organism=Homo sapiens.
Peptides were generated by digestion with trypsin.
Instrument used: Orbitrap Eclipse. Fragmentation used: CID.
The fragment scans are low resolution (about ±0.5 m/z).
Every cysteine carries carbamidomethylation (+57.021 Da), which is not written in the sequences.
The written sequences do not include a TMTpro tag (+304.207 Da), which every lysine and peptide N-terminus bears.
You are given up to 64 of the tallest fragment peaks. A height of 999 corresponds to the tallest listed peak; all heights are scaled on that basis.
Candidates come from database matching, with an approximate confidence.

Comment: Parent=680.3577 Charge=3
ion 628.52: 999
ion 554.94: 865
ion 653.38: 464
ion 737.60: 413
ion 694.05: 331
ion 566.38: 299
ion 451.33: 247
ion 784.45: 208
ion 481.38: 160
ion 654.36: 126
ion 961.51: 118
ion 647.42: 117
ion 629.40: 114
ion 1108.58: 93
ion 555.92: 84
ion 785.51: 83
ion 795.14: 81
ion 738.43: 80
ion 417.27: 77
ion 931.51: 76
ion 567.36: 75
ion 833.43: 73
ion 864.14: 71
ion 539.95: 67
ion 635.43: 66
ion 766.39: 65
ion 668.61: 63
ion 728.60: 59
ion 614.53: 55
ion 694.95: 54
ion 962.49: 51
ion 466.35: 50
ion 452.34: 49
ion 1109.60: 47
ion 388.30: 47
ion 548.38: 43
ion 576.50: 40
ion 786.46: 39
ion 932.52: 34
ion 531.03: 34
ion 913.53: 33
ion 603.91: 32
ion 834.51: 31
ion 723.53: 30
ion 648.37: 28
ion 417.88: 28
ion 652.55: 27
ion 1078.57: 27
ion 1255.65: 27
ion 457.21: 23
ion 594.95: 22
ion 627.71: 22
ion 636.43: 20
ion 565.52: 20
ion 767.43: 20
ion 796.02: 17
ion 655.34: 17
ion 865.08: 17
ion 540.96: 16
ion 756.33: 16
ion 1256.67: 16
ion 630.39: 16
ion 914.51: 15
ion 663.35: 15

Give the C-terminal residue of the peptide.
K, that is, lysine.

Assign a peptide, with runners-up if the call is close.
1) AEAAWQFFMSDK	very high

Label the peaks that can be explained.
m/z 451.33: y1
m/z 452.34: y1 isotope
m/z 466.35: y5(2+)
m/z 481.38: b6(2+)
m/z 539.95: y6(2+)
m/z 554.94: b7(2+)
m/z 566.38: y2
m/z 567.36: y2 isotope
m/z 603.91: y7(2+)
m/z 628.52: b8(2+)
m/z 635.43: y3-H2O
m/z 647.42: b4
m/z 648.37: b4 isotope
m/z 653.38: y3
m/z 654.36: y3 isotope
m/z 694.05: b9(2+)
m/z 737.60: b10(2+)
m/z 766.39: y4-H2O
m/z 767.43: y4-H2O isotope
m/z 784.45: y4
m/z 785.51: y4 isotope
m/z 795.14: b11(2+)
m/z 833.43: b5
m/z 834.51: b5 isotope
m/z 913.53: y5-H2O
m/z 914.51: y5-H2O isotope
m/z 931.51: y5
m/z 932.52: y5 isotope
m/z 961.51: b6
m/z 962.49: b6 isotope
m/z 1078.57: y6
m/z 1108.58: b7
m/z 1109.60: b7 isotope
m/z 1255.65: b8
m/z 1256.67: b8 isotope

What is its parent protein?
S-arrestin (SAG, P10523), residues 194 to 205.

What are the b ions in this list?
b4, b5, b6, b7, b8, b9, b10 and b11.